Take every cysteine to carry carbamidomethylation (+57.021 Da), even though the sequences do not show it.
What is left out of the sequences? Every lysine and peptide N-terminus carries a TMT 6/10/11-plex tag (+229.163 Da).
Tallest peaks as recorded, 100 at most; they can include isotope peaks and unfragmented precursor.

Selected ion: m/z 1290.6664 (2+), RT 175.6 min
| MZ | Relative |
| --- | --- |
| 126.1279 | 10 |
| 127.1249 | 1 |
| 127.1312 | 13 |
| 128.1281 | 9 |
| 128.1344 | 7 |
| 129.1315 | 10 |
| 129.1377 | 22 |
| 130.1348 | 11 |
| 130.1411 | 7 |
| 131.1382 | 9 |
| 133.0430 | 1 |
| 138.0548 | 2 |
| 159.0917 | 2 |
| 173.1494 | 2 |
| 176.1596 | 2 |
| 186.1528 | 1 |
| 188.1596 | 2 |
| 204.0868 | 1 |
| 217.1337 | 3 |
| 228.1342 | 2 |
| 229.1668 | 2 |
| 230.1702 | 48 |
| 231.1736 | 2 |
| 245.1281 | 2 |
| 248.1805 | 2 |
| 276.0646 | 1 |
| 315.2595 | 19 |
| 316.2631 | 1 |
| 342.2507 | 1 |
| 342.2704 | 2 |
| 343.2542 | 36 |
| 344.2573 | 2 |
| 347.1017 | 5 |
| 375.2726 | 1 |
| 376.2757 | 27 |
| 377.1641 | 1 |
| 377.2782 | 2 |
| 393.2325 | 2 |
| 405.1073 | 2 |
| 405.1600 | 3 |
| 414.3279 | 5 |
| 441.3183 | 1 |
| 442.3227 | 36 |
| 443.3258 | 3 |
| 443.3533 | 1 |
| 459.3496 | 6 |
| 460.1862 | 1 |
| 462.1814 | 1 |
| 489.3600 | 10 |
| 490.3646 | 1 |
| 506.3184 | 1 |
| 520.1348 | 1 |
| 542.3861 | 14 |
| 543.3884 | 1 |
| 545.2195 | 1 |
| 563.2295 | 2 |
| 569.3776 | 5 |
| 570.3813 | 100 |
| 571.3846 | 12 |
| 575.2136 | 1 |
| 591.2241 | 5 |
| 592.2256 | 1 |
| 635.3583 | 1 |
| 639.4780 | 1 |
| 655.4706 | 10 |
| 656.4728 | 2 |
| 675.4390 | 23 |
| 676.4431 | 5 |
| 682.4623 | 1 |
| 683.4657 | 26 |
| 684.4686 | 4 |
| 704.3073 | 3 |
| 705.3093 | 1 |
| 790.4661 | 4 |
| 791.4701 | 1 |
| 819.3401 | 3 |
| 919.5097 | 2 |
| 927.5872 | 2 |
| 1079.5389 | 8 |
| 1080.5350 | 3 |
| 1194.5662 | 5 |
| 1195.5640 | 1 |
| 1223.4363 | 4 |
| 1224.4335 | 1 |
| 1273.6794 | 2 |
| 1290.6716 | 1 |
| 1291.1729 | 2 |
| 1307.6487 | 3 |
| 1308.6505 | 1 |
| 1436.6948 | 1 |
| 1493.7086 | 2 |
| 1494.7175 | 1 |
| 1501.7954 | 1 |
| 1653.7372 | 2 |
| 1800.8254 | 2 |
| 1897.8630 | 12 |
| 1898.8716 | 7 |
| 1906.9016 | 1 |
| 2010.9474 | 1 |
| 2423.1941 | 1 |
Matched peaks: reporter = 126.13; reporter = 127.12; reporter = 127.13; reporter = 128.13; reporter = 128.13; reporter = 129.13; reporter = 129.14; reporter = 130.13; reporter = 130.14; reporter = 131.14; C(cam) immonium = 133.04; W immonium = 159.09; PF-CO internal = 217.13; VQ internal = 228.13; whole tag = 230.17; whole tag M+1 = 231.17; PF internal = 245.13; DC internal = 276.06; a1 = 315.26; a1 M+1 = 316.26; b1 = 343.25; b1 M+1 = 344.26; CGE internal = 347.10; y1 = 376.28; y1 M+1 = 377.28; DCE internal = 405.11; PFC internal = 405.16; a2 = 414.33; b2 = 442.32; b2 M+1 = 443.33; CGEI internal = 460.19; PFCG internal = 462.18; y2 = 489.36; y2 M+1 = 490.36; DCED internal = 520.13; a3 = 542.39; a3 M+1 = 543.39; b3 = 570.38; b3 M+1 = 571.38; PFCGE internal = 591.22; PFCGE internal M+1 = 592.23; a4 = 655.47; a4 M+1 = 656.47; y3 = 675.44; y3 M+1 = 676.44; b4 = 683.47; b4 M+1 = 684.47; PFCGEI internal = 704.31; PFCGEI internal M+1 = 705.31; y4 = 790.47; y4 M+1 = 791.47; y5 = 919.51; b6 = 927.59; y6 = 1079.54; y6 M+1 = 1080.54; y7 = 1194.57; y7 M+1 = 1195.56; b9 = 1273.68; precursor++ = 1290.67; precursor++ M+1 = 1291.17; y8 = 1307.65; y8 M+1 = 1308.65; y9 = 1436.69; y10 = 1493.71; y10 M+1 = 1494.72; b11 = 1501.80; y11 = 1653.74; y12 = 1800.83; y13 = 1897.86; y13 M+1 = 1898.87; y14 = 2010.95
Top candidate: IVQIPFCGEIDCEDWIK
P(correct): 99%
Monoisotopic mass: 2579.3170 Da
Bonds covered: 16 of 16
From protein: Bifunctional glutamate/proline--tRNA ligase (EPRS1, P07814)
Protein positions: 1442-1458

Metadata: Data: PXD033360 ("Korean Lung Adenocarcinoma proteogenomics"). Organism(s): Homo sapiens. Digestion enzyme: trypsin. Acquired on Q Exactive with HCD.